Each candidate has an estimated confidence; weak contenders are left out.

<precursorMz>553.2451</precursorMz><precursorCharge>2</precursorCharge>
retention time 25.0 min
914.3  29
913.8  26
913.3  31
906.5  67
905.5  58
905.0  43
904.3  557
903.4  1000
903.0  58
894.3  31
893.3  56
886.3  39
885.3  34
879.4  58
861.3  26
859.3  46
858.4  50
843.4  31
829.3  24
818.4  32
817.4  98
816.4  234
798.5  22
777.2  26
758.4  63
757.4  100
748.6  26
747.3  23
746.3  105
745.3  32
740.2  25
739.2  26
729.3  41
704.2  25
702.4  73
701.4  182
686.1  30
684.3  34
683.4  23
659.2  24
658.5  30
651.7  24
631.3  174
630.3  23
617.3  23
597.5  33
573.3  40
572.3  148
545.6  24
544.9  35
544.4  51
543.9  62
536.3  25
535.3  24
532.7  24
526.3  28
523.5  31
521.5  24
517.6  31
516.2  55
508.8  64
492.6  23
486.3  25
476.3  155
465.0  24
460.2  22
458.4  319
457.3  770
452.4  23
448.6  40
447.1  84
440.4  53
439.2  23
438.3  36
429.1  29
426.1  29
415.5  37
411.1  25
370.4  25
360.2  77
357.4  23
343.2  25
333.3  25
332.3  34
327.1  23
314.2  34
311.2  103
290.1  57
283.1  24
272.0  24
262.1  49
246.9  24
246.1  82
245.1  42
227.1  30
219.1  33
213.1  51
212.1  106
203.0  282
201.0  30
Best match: AMSDEDPNVK, high, 99%
Modified residues: none
Formula: C44H72N12O19S
Calculated mass: 1104.4757 Da
Precursor error: -0.1 ppm
Explained intensity: 59%
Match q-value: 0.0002
Stretches of unproven order: A1-M2, V9-K10
What each peak is: 203.0 = b2 | 246.1 = y2 | 262.1 = a3 | 290.1 = b3 | 360.2 = y3 | 457.3 = y4 | 458.4 = y4 M+1 | 572.3 = y5 | 573.3 = y5 M+1 | 631.3 = b6-H2O | 683.4 = y6-H2O | 684.3 = y6-NH3 | 701.4 = y6 | 702.4 = y6 M+1 | 746.3 = b7 | 747.3 = b7 M+1 | 816.4 = y7 | 817.4 = y7 M+1 | 886.3 = y8-NH3 | 903.4 = y8 | 904.3 = y8 M+1

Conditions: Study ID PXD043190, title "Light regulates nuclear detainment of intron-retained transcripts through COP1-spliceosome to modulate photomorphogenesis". The sample was taken from Arabidopsis thaliana. Experimental condition: genotype: DCS6 overexpression (YFP tag); treatment: immunoprecipitation bait DCS6 (YFP tag). Proteolysis was carried out with trypsin. Mass spectrometer Orbitrap Fusion, fragmentation HCD. Fragment tolerance: 0.5 m/z.